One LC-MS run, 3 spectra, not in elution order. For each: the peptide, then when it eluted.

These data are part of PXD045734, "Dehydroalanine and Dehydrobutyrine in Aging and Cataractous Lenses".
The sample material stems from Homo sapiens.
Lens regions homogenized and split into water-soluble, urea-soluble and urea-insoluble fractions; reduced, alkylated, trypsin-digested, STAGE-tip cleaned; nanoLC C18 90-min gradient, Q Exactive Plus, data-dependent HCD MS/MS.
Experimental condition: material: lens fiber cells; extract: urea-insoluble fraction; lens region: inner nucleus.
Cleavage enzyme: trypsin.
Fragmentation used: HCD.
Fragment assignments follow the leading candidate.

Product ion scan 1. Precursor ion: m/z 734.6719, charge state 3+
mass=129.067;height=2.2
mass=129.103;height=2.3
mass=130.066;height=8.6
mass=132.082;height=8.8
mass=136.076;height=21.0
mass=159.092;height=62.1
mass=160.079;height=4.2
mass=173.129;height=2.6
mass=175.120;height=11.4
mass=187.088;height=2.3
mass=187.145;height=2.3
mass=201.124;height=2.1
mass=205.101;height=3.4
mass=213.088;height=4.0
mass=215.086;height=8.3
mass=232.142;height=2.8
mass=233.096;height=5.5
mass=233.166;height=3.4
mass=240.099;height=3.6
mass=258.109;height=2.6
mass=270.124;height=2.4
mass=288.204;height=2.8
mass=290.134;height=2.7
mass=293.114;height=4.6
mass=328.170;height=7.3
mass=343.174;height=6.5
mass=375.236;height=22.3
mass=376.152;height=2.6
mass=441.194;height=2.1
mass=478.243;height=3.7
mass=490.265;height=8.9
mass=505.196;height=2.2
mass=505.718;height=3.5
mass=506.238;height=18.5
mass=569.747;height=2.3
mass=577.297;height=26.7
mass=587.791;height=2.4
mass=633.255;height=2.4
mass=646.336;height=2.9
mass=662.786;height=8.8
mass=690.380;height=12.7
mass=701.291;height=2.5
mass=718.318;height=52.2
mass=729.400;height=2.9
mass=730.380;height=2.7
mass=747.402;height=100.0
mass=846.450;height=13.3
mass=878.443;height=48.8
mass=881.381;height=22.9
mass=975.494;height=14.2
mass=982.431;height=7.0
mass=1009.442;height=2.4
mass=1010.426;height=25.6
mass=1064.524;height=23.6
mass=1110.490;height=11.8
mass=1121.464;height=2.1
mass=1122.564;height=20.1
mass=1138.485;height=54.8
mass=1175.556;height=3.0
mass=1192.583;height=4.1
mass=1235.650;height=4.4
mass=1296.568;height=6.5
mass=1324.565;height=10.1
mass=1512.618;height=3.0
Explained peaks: y1+ +R at 175.120, y2+ +I at 288.204, y3+ +S at 375.236, y4+ +D at 490.265, y5+ +S at 577.297, y6+ +L at 690.380, y7+ +G at 747.402, y8+ +M at 878.443, y9+ +W at 1064.524, y10+ +Q at 1192.583, b3+ +RGE at 343.174, b4+ +Y at 506.238, b6+ +PD at 718.318, b7+ +Y at 881.381, b7++ at 441.194, b8+ +Q[+0.9840] at 1010.426, b8++ at 505.718, b9+ +Q at 1138.485, b9++ at 569.747, b10+ +W at 1324.565, b10++ at 662.786, b12+ +MG at 1512.618, y7-NH3+ at 730.380, y10-NH3+ at 1175.556, y10-H2O++ at 587.791, b6-NH3+ at 701.291, b9-NH3+ at 1121.464, a4+ at 478.243, a8+ at 982.431, a9+ at 1110.490, a10+ at 1296.568, int(LS-CO) at 173.129, int(LS) at 201.124, int(PD) at 213.088, int(Q[+0.9840]Q) at 258.109, int(EY) at 293.114, int(YPD) at 376.152, int(EYPD) at 505.196, int(PDYQ[+0.9840]Q) at 633.255, imm Y at 136.076, imm W at 159.092
Assignment: RGEYPDYQ[+0.9840]QWMGLSDSIR (secure)
RT (min): 45.2

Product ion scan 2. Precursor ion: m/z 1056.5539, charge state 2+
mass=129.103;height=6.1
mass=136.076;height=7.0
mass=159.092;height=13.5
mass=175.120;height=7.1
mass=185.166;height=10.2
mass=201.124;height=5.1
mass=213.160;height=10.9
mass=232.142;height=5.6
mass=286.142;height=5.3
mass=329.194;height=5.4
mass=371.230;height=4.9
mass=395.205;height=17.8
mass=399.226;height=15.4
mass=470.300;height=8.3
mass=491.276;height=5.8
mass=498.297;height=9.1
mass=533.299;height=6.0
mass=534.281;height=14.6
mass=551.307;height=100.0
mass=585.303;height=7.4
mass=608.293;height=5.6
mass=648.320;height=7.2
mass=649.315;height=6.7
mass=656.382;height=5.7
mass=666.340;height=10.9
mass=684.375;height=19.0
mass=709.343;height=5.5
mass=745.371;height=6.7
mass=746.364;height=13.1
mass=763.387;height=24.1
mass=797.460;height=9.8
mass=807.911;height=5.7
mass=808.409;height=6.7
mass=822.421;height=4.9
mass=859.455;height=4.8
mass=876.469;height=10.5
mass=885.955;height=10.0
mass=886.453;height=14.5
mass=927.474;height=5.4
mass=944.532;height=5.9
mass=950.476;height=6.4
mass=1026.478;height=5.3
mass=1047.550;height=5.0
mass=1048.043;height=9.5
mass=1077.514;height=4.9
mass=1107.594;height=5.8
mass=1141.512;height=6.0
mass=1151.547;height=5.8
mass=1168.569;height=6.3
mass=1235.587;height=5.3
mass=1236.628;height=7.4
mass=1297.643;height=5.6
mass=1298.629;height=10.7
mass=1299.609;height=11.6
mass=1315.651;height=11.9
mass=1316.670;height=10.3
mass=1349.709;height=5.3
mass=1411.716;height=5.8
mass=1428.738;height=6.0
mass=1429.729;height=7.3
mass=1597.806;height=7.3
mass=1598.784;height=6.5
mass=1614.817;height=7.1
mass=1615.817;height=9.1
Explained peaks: y1+ +R at 175.120, y2+ +G at 232.142, y4+ +YR at 551.307, y5+ +N[+0.9840] at 666.340, y6+ +P at 763.387, y7+ +L at 876.469, y9+ +YE at 1168.569, y10+ +F at 1315.651, y11+ +I at 1428.738, y12+ +W at 1614.817, y12++ at 807.911, y14++ +GV at 885.955, y15++ +E at 950.476, b2+ +VL at 213.160, b4+ +EG at 399.226, b5+ +V at 498.297, b6+ +W at 684.375, b7+ +I at 797.460, b8+ +F at 944.532, b9+ +Y at 1107.594, b10+ +E at 1236.628, b11+ +L at 1349.709, y4-H2O+ at 533.299, y4-NH3+ at 534.281, y5-NH3+ at 649.315, y6-NH3+ at 746.364, y7-NH3+ at 859.455, y9-NH3+ at 1151.547, y10-H2O+ at 1297.643, y10-NH3+ at 1298.629, y11-NH3+ at 1411.716, y12-NH3+ at 1597.806, a2+ at 185.166, a4+ at 371.230, a5+ at 470.300, a6+ at 656.382, p-H2O++ at 1047.550, p-NH3++ at 1048.043, int(EGV) at 286.142, imm Y at 136.076, imm W at 159.092, y12++ isotope at 808.409, y14++ isotope at 886.453, y11+ isotope at 1429.729, y12+ isotope at 1615.817
Assignment: VLEGVWIFYELPN[+0.9840]YRGR (secure)
RT (min): 54.5

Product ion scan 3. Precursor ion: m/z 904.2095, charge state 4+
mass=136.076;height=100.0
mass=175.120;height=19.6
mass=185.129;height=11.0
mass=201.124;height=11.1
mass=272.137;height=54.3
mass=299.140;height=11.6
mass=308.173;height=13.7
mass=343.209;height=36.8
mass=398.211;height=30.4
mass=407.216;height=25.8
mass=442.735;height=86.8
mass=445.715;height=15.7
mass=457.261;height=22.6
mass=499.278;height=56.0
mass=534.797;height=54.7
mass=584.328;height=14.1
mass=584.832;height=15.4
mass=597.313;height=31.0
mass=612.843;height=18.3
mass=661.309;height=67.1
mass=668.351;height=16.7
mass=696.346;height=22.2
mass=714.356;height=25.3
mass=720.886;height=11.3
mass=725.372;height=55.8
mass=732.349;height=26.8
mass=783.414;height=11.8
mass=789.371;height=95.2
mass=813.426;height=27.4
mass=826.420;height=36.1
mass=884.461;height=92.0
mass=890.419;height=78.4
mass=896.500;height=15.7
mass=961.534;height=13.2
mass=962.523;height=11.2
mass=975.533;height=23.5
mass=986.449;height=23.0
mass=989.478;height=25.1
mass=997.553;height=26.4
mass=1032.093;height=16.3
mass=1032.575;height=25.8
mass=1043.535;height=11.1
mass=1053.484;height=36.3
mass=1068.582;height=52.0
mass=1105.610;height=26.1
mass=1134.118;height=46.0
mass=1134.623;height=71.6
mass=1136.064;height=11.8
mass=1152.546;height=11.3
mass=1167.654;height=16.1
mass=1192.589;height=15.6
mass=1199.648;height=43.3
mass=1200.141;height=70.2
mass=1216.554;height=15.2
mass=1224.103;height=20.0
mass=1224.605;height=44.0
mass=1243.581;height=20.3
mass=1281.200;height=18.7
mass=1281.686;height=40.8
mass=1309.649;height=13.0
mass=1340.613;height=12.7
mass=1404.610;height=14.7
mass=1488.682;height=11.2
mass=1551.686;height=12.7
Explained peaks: y1+ +R at 175.120, y3+ +PA at 343.209, y6+ +GM[+15.9949]N at 661.309, y7+ +A at 732.349, y8+ +G at 789.371, y9+ +T at 890.419, y9++ at 445.715, y10+ +Y at 1053.484, y11+ +Y at 1216.554, y13+ +GM at 1404.610, y14+ +F at 1551.686, y23++ at 1224.103, b2+ +RN[+0.9840] at 272.137, b7+ at 714.356, b8+ +V at 813.426, b8++ at 407.216, b9+ +A at 884.461, b9++ at 442.735, b10+ +L at 997.553, b10++ at 499.278, b11+ +A at 1068.582, b11++ at 534.797, b12+ +V at 1167.654, b12++ at 584.328, b13++ +G at 612.843, b20++ at 975.533, b21++ +L at 1032.093, b22++ +F at 1105.610, b23++ +G at 1134.118, b24++ +M at 1199.648, y6-CH4SO+ at 597.313, y7-CH4SO+ at 668.351, y8-CH4SO+ at 725.372, y9-CH4SO+ at 826.420, y10-CH4SO+ at 989.478, y11-CH4SO+ at 1152.546, y13-CH4SO+ at 1340.613, b7-H2O+ at 696.346, b8-H2O++ at 398.211, b15-H2O++ at 720.886, int(AL) at 185.129, int(SL) at 201.124, int(LGH) at 308.173, imm Y at 136.076, b12++ isotope at 584.832, b23++ isotope at 1134.623, b24++ isotope at 1200.141, y23++ isotope at 1224.605
Assignment: RN[+0.9840]GQLGSVALAVGFSLALGHLFGMYYTGAGM[+15.9949]NPAR (probable)
RT (min): 67.8